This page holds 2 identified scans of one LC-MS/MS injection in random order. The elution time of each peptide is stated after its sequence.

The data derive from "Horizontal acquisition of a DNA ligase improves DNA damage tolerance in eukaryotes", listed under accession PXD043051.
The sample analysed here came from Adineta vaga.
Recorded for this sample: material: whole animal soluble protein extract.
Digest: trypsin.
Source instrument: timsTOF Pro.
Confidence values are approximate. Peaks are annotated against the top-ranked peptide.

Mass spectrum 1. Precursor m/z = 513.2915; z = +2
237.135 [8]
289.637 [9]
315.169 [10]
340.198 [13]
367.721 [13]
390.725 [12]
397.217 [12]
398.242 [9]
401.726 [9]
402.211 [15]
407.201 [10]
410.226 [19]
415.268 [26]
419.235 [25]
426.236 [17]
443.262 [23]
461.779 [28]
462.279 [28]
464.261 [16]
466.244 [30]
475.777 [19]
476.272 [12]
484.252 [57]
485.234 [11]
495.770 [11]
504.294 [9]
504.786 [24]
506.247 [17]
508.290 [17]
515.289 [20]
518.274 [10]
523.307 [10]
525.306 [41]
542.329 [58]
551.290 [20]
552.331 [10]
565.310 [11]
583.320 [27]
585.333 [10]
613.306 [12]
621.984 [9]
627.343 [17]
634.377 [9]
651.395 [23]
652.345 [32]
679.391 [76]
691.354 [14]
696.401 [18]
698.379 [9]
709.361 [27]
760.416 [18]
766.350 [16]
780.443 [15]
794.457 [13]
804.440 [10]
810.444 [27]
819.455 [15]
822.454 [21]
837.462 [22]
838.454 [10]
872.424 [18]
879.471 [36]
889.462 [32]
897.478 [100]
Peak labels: VH internal (237.135) | SNI internal (315.169) | b6++ (340.198) | b7++ (390.725) | y8-NH3++ (397.217) | b8-H2O++ (410.226) | a4 (415.268) | b8++ (419.235) | b4-NH3 (426.236) | b4 (443.262) | NIVH internal (464.261) | y5-H2O (466.244) | b9++ (475.777) | y5 (484.252) | precursor-H2O++ (504.294) | precursor-NH3++ (504.786) | b5-NH3 (525.306) | b5 (542.329) | y6-H2O (565.310) | y6 (583.320) | a6 (651.395) | b6 (679.391) | y7 (696.401) | b7 (780.443) | y8 (810.444) | b8-H2O (819.455) | b8 (837.462) | y9-H2O (879.471) | y9 (897.478)
Matches:
1) KSNIVHTGLG, 0.99
Eluted at 10.9 min

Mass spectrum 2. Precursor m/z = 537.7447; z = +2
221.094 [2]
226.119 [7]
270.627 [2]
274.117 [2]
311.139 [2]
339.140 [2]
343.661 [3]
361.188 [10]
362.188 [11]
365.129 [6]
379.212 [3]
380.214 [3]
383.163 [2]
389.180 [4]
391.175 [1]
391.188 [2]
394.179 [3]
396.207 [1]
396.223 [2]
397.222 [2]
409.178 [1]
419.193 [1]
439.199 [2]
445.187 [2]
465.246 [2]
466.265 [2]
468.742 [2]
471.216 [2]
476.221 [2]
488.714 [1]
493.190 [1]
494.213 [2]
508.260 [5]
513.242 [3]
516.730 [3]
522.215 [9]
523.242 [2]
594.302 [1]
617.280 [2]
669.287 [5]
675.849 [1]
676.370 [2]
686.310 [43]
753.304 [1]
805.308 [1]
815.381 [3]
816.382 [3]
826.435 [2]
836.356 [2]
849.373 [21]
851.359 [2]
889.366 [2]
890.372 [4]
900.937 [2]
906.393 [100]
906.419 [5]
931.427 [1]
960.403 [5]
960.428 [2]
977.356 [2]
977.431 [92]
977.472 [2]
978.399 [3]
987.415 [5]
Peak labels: GY internal (221.094) | b3 (226.119) | YF internal (311.139) | y5++ (343.661) | a4 (361.188) | FC(+57.02)G internal (365.129) | y3 (379.212) | b4 (389.180) | AGYF internal (439.199) | y7-NH3++ (445.187) | y4-NH3 (522.215) | y5-NH3 (669.287) | y5 (686.310) | b7 (753.304) | y6 (849.373) | y7-NH3 (889.366) | y7 (906.393) | y8-NH3 (960.403) | y8 (977.431)
Matches:
1) PAGYFC(+57.02)GFR, 0.99
Eluted at 54.5 min